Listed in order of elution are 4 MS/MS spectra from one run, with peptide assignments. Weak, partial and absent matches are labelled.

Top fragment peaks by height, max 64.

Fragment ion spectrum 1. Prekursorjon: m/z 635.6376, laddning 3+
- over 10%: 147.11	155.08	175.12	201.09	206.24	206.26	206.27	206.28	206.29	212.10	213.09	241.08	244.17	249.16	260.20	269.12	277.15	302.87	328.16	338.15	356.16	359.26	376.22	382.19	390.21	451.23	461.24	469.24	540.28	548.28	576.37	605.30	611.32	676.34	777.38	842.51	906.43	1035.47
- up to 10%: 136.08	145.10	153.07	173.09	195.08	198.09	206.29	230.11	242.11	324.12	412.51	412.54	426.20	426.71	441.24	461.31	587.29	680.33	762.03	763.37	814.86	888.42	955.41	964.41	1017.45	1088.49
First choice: [Delta:H(2)C(2)]-AGNSLAASTAEETAGSAQSR (90%)
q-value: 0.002
Marked peaks:
internal TA-CO 145.10
b2 155.08
internal TA 173.09
y1 175.12
internal AE 201.09
internal AAS-H2O 212.10
internal AAS 230.11
b3 269.12
a4 328.16
b4-H2O 338.15
b4 356.16
y3 390.21
a5 441.24
b5-H2O 451.23
y4 461.24
b5 469.24
b6 540.28
y5 548.28
y6-H2O 587.29
y6 605.30
b7 611.32
y7 676.34
b8-H2O 680.33
y8 777.38
y9-H2O 888.42
y9 906.43
y10-H2O 1017.45
y10 1035.47
y11-H2O 1088.49

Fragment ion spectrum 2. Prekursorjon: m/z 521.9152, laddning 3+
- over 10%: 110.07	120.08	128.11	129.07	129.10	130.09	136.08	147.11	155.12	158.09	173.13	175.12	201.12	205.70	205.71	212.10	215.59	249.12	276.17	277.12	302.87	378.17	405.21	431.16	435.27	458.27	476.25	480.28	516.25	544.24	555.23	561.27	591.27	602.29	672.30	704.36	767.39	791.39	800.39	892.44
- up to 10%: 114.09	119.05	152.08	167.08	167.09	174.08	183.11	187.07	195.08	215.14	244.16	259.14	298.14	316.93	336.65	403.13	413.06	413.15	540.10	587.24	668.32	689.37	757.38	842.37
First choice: M[Oxidation]VD[Dehydrated]SLQTSLDAETR (50%); M[Oxidation]VDS[Dehydrated]LQTSLDAETR (40%)
Marked peaks for the leading candidate:
y1-NH3 158.09
internal SL-CO 173.13
y1 175.12
b2-CH4SO 183.11
internal DA 187.07
internal SL 201.12
y2-NH3 259.14
y2 276.17
internal D[Dehydrated]SL 298.14
y3 405.21
b4-H2O 413.15
b4 431.16
y4 476.25
a5 516.25
b5 544.24
y5 591.27
b6 672.30
y6 704.36
y7 791.39
b8-H2O 842.37
y8 892.44

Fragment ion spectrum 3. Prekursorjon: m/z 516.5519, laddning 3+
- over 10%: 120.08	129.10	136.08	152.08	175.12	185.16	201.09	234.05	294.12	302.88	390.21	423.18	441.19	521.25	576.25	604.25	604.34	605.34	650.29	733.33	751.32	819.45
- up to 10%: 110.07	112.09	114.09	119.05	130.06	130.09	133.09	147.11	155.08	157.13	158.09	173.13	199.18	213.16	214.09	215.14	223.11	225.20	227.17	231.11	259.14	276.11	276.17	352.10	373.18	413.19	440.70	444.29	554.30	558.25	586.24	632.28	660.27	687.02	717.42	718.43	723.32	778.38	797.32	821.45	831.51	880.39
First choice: [Acetyl]-HNFYFM[Oxidation]EMNTR (90%)
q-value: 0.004
Marked peaks:
imm H 110.07
imm R-NH3 112.09
imm F 120.08
imm Y 136.08
a1 152.08
y1-NH3 158.09
y1 175.12
y2-NH3 259.14
b2-H2O 276.11
y2 276.17
b2 294.12
y3-NH3 373.18
y3 390.21
a3 413.19
b3-H2O 423.18
b3 441.19
y4 521.25
a4 576.25
b4-H2O 586.24
b4 604.25
y5-H2O 632.28
y5 650.29
a5 723.32
y6-CH4SO 733.33
b5 751.32
y6 797.32
y7-CH4SO 880.39

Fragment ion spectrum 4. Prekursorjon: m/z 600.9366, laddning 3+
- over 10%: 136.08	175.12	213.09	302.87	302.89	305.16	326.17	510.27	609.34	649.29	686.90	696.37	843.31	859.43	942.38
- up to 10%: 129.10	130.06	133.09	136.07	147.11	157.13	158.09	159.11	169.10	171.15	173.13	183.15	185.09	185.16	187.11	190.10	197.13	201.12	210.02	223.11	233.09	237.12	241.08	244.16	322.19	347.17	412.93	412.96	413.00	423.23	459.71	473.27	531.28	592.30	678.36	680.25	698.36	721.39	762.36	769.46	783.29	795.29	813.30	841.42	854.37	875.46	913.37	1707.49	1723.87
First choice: ISLSPEYVYSVSTFR with an iron(III) ion in place of three protons (+52.911 Da); the site is not settled (90%)
Marked peaks:
imm Y 136.08
y1-NH3 158.09
internal SV-CO 159.11
internal SV-H2O 169.10
a2 173.13
y1 175.12
internal SP 185.09
internal SV 187.11
b2 201.12
y2-NH3 305.16
y2 322.19
y3 423.23
y4 510.27
y5 609.34
y6-H2O 678.36
b6 680.25
y6 696.37
y7-H2O 841.42
b7 843.31
y7 859.43
b8 942.38

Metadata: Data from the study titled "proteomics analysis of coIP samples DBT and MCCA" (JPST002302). The sample originates from Mus musculus. Sample details: treatment: anti-MCCA antibody pull-down. Digested with trypsin. Precursors were fragmented using HCD; instrument: Q Exactive.